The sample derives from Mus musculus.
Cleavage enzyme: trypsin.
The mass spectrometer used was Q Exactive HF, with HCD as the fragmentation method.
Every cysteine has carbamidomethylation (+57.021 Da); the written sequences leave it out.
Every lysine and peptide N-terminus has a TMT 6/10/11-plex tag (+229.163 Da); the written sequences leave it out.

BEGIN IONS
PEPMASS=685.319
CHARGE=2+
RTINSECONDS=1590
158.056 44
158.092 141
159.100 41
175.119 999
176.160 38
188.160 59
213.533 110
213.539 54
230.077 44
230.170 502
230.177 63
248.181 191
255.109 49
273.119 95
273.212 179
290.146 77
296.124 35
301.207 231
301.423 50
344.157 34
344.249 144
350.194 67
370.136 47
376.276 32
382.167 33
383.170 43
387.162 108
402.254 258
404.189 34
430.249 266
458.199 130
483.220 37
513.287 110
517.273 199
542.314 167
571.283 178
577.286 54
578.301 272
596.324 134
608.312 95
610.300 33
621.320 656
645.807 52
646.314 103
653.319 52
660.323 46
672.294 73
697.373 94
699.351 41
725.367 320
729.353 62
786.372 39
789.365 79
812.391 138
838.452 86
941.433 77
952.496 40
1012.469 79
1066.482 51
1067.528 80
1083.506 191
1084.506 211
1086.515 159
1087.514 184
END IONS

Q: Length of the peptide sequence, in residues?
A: 9 residues.

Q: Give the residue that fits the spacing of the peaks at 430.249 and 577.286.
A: The separation is 147.037, consistent with methionine (M) with oxidation at residue mass 147.035.

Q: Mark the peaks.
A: 175.119 y1 +R; 290.146 y2 +D; 404.189 y3 +N; 517.273 y4 +L; 646.314 y5 +E; 301.207 b1 +A; 430.249 b2 +E; 577.286 b3 +M(ox); 158.092 y1-NH3; 273.119 y2-NH3; 387.162 y3-NH3; 729.353 y6-CH4SO; 513.287 b3-CH4SO; 660.323 b4-CH4SO; 789.365 b5-CH4SO; 273.212 a1; 402.254 a2; 653.319 precursor-CH4SO^2+; 230.170 intact tag

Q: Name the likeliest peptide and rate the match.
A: AEM(ox)M(ox)ELNDR
Probability: 99%
Other possibilities: none

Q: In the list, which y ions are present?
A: y1, y2, y3, y4 and y5.

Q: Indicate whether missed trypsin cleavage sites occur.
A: The peptide contains none.